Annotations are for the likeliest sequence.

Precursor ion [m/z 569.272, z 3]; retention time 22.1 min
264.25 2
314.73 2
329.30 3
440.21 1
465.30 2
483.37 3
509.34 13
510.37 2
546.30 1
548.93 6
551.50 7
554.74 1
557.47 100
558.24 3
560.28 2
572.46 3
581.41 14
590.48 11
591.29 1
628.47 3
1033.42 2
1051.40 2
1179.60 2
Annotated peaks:
- 264.25: y5++
- 329.30: y3
- 509.34: y5-H2O
- 581.41: b11-H2O++
- 590.48: b11++
- 628.47: y6
- 1179.60: b11
ID: DTM[Oxidation]VKPDSSTTPTPGR (prob. 0.90)
Modified residues: oxidation on M3 | Molecular formula: C69H116N20O28S | Monoisotopic mass: 1704.7989 Da | Matched intensity: 26% | Backbone bonds with an ion: 3 of 15 | Protein's organism: Arabidopsis thaliana | Termini: one end was not made by the enzyme

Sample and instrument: Sample: Arabidopsis thaliana. Sample details: material: recombinant phototropin2 protein; genotype: wild type Phot2. The digesting enzyme was trypsin. Mass spectrometer LTQ Orbitrap, fragmentation CID. The fragment scans are low resolution (about ±0.5 m/z).